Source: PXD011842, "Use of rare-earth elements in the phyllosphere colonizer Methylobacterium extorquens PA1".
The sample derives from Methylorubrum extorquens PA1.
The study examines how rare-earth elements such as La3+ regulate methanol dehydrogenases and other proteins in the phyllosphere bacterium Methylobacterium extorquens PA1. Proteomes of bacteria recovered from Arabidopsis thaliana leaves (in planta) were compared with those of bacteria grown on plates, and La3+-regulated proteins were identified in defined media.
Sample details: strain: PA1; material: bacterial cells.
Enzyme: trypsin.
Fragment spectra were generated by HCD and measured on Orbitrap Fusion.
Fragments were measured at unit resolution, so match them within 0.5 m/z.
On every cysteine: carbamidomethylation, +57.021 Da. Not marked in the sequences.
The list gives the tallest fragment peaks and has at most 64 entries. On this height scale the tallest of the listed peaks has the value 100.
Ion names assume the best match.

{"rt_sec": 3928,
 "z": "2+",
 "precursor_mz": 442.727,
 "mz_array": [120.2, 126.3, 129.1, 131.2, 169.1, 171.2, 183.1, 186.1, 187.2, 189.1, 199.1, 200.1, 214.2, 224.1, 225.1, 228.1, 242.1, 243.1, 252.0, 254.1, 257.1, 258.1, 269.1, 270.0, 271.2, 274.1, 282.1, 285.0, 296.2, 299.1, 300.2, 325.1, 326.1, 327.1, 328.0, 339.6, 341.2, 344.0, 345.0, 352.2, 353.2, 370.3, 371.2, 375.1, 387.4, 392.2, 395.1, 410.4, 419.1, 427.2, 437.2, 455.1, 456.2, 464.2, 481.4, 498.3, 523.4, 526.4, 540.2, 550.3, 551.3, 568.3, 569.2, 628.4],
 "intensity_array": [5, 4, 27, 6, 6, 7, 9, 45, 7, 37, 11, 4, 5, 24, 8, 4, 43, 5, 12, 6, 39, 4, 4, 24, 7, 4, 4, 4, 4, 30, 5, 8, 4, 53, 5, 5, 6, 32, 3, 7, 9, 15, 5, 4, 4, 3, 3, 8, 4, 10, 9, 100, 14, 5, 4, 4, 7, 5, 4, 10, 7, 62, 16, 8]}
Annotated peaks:
* 189.1 = y2+ +VA
* 199.1 = b2+ +(pyro)-QS
* 270.0 = b3+ +A
* 327.1 = b4+ +G
* 455.1 = b5+ +Q
* 568.3 = b6+ +L
* 252.0 = b3-H2O+
* 437.2 = b5-H2O+
* 550.3 = b6-H2O+
* 242.1 = a3+
* 427.2 = a5+
* 299.1 = y3-H2O+ or a4+
* 456.2 = b5+ 13C
* 569.2 = b6+ 13C
ID: (pyro)-QSAGQLQVA (almost certain, 99%)
Chemical formula: C37H61N11O14 | Theoretical neutral mass: 883.4399 Da | Organism: Methylorubrum extorquens | Neutral mass: 883.439 Da